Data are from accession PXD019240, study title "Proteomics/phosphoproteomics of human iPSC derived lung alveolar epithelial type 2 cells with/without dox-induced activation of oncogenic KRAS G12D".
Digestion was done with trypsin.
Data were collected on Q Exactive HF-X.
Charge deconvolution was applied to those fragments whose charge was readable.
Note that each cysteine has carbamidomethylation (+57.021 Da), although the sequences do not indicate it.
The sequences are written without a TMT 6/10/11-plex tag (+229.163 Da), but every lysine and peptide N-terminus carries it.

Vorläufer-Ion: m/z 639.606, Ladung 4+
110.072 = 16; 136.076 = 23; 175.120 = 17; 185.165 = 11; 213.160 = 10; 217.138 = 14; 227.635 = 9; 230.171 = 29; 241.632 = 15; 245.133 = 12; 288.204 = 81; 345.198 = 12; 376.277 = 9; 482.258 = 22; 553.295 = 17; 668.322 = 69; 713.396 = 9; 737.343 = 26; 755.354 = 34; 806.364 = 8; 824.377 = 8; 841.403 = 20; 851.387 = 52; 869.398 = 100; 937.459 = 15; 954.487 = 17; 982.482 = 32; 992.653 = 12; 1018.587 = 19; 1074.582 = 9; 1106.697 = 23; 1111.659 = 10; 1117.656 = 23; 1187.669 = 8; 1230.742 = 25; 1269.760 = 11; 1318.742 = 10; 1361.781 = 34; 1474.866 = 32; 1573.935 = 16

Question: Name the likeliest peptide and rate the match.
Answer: DHADSNIVIMLVGNKSDLR (99%)

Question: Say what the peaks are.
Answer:
mz,ion
110.072,Imm-H
175.120,y1+
185.165,int(IV-CO)
213.160,int(IV)
217.138,int(IM-CO)
230.171,intact tag
241.632,b2++
245.133,int(IM)
288.204,y2+
345.198,b1+
482.258,b2+
553.295,b3+
668.322,b4+
737.343,b5-H2O+
755.354,b5+
841.403,a6+
851.387,b6-H2O+
869.398,b6+
954.487,a7+
982.482,b7+
1018.587,y7+
1117.656,y8+
1230.742,y9+
1361.781,y10+
1474.866,y11+
1573.935,y12+

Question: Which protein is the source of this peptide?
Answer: Ras-related protein Rab-11B (RAB11B, Q15907), residues 111 to 129 (not unique: other genes encoding it, 1).

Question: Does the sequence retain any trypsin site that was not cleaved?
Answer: 1, located after K15.